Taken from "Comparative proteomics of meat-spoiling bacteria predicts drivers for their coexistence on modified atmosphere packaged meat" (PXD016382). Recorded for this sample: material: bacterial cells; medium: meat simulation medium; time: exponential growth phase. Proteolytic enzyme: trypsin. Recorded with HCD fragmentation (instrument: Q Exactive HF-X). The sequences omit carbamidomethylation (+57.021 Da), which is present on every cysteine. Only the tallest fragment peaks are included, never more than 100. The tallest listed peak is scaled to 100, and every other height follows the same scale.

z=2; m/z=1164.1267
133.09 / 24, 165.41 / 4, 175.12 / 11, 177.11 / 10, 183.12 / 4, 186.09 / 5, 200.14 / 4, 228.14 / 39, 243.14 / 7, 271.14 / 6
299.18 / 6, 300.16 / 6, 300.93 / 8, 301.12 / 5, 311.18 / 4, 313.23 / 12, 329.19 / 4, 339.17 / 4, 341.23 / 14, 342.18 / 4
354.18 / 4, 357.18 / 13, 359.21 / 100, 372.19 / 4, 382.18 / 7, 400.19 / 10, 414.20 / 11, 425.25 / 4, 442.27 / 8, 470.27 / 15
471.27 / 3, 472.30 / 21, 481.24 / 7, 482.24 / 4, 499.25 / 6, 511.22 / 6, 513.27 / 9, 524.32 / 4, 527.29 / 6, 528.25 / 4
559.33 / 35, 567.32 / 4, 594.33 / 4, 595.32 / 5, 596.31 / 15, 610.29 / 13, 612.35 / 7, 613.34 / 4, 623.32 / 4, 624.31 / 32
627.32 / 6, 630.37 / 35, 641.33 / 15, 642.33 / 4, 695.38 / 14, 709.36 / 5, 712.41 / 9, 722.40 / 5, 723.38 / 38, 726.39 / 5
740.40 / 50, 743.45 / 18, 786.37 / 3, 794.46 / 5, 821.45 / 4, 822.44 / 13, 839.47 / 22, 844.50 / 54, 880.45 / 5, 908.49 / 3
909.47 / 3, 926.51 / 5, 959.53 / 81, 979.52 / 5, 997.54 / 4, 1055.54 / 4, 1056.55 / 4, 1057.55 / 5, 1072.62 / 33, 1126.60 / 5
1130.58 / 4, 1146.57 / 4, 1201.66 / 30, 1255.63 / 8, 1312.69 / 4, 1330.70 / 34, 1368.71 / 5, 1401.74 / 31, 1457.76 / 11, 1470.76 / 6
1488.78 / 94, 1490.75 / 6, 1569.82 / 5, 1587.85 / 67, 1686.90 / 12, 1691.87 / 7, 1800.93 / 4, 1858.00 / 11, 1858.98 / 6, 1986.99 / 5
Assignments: 359.21 -> y3; 1488.78 -> y14; 959.53 -> y9; 1587.85 -> y15; 844.50 -> y8; 740.40 -> b8; 228.14 -> b3; 723.38 -> b8-NH3; 630.37 -> y6; 559.33 -> y5; 1330.70 -> y12; 1072.62 -> y10; 624.31 -> b7-NH3; 1401.74 -> y13; 1201.66 -> y11; 839.47 -> b9; 472.30 -> y4; 743.45 -> y7; 641.33 -> b7; 470.27 -> b5; 341.23 -> b4; 822.44 -> b9-NH3; 313.23 -> a4; 1686.90 -> y16; 175.12 -> y1; 414.20 -> internal IEGN; 400.19 -> internal EGNV; 712.41 -> a8; 442.27 -> a5; 1255.63 -> b13; 243.14 -> internal IE; 300.16 -> internal IEG; 527.29 -> b6; 271.14 -> internal GNV; 1470.76 -> y14-H2O; 301.12 -> internal EGN; 926.51 -> b10; 1368.71 -> b14; 997.54 -> b11; 613.34 -> y6-NH3; 342.18 -> y3-NH3; 200.14 -> a3; 623.32 -> b7-H2O; 1312.69 -> y12-H2O; 909.47 -> b10-NH3
First choice: AGVIEGNVVSAEEIN[+0.9840]TIASLPSR
Match confidence: firm, 99%
Lower-ranked matches: none in contention
Modifications: deamidation on N15 | Bonds covered: 19 of 22 | Organism: Brochothrix thermosphacta